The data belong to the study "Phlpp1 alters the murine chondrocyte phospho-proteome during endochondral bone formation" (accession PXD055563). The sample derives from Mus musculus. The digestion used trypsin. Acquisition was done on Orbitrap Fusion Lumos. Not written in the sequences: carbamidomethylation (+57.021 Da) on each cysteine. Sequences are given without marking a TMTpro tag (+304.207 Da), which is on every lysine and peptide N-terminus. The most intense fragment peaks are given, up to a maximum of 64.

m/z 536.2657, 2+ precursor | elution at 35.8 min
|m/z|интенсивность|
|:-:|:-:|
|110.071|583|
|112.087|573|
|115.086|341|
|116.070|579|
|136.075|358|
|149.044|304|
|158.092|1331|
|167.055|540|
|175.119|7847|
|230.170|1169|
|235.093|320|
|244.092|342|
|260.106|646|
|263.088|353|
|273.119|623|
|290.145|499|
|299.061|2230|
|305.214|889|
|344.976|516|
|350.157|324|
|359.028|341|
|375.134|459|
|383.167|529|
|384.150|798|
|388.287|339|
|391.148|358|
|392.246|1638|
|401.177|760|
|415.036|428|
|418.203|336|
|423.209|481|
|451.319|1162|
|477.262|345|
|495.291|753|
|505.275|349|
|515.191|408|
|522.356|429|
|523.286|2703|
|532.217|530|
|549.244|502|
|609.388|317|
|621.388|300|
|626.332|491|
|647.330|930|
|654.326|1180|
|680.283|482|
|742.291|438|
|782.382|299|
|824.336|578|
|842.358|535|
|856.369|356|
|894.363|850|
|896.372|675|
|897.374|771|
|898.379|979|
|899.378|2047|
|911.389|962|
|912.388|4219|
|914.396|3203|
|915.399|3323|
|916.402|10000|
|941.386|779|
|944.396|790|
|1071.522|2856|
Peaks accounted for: 175.119 -> y(1)+ | 418.203 -> y(4)+ | 549.244 -> y(5)+ | 523.286 -> b(2)+ | 654.326 -> b(3)+ | 158.092 -> y(1)-NH3+ | 401.177 -> y(4)-NH3+ | 532.217 -> y(5)-NH3+ | 505.275 -> b(2)-H2O+ | 495.291 -> a(2)+ | 626.332 -> a(3)+ | 1071.522 -> p+ | 244.092 -> int DAG | 375.134 -> int MDAG | 112.087 -> R-NH3 immonium | 305.214 -> intact tag
Proposed sequence: M[Oxidation]AMDAGR
Match probability: 90%
PTMs: oxidation on M1; Formula: C36[13C]7H75N11[15N]2O14S2; Calculated monoisotopic mass: 1070.5173 Da; Precursor mass error: -0.5 ppm; Explained intensity: 31%; Protein match: Myelin transcription factor 1-like protein (Myt1l, P97500); Location: 453-459; Species: Mus musculus; Precursor neutral mass: 1070.517 Da